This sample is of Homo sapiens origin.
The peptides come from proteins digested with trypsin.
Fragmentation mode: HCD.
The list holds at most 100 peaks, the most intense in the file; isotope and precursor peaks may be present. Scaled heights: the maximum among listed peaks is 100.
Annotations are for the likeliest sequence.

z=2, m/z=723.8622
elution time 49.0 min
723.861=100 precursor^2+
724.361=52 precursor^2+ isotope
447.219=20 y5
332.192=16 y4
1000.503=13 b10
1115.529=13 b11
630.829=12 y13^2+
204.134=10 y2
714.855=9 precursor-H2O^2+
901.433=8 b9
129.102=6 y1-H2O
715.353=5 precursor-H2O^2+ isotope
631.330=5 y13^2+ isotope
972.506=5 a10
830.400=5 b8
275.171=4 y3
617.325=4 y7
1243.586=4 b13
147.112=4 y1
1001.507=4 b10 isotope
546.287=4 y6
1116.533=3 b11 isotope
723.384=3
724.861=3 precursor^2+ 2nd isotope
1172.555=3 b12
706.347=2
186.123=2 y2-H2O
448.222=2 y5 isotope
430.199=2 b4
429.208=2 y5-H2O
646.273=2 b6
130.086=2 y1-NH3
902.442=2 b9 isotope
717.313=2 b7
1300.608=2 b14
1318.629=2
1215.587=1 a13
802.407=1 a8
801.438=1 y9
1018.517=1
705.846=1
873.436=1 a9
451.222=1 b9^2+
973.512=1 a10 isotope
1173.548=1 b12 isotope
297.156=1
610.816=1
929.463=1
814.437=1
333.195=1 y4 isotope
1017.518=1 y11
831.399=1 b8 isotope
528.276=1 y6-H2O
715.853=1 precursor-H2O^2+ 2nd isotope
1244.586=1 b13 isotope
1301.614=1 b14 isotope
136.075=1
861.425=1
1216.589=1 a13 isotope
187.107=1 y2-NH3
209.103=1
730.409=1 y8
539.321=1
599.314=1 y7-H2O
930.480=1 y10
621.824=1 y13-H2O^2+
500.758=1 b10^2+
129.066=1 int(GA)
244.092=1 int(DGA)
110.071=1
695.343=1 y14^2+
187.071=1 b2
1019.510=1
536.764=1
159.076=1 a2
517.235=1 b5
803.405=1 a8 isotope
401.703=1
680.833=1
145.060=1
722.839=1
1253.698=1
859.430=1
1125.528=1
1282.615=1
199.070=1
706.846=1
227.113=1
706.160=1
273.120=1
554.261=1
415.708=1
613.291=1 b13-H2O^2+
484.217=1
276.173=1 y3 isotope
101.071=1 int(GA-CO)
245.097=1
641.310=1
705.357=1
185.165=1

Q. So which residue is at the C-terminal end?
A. K (lysine).

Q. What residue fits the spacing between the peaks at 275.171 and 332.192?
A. The residue matching the gap of 57.021 is glycine (G), residue mass 57.021.

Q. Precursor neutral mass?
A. 1445.710 Da, calculated as (m/z − 1.00728) × 2.

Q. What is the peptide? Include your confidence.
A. GESRSEALAVDGAGK - 99%

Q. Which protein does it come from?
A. Chromogranin-A (CHGA, P10645), residues 268 to 282.